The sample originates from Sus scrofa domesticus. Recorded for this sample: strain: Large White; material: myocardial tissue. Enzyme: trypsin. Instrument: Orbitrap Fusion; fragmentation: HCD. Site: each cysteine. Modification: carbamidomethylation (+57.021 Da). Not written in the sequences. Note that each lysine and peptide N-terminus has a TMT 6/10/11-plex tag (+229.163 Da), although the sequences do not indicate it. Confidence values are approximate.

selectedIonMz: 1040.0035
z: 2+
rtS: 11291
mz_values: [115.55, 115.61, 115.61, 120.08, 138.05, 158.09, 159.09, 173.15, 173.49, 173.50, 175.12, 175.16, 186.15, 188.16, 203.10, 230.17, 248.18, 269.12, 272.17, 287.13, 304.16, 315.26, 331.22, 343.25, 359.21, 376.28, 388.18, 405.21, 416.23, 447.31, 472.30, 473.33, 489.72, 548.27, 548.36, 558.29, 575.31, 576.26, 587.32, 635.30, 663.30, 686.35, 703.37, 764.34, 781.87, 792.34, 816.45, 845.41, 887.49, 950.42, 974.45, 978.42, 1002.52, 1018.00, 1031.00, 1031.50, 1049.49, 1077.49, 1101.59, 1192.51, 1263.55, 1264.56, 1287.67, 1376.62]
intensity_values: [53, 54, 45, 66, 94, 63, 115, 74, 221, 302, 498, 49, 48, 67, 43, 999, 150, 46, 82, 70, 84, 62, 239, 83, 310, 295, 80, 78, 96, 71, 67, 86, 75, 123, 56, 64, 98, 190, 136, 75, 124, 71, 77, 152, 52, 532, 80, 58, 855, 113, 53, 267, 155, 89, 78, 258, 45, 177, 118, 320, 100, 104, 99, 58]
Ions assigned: y1 at 175.12 | y2 at 304.16 | y3 at 405.21 | y5 at 575.31 | y6 at 703.37 | y7 at 816.45 | y8 at 887.49 | y9 at 1002.52 | y10 at 1101.59 | y11 at 1287.67 | b1 at 359.21 | b2 at 416.23 | b3 at 576.26 | b4 at 663.30 | b5 at 792.34 | b6 at 978.42 | b7 at 1077.49 | b8 at 1192.51 | b9 at 1263.55 | b10 at 1376.62 | y1-NH3 at 158.09 | y2-NH3 at 287.13 | y3-NH3 at 388.18 | y5-NH3 at 558.29 | y6-NH3 at 686.35 | a1 at 331.22 | a3 at 548.27 | a4 at 635.30 | a5 at 764.34 | a6 at 950.42 | a7 at 1049.49 | prec-H2O 2+ at 1031.00 | immonium W at 159.09 | whole tag at 230.17 | b9 isotope at 1264.56
Potential peptides:
1) EGCSEWVDALQGLTER | 99%
Modifications: only the fixed ones
Molecular formula: C85[13C]4H140N23[15N]O31S
Intensity explained: 70%
Cleavages seen: 14 of 15
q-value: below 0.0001
Order taken from the database: G12-L13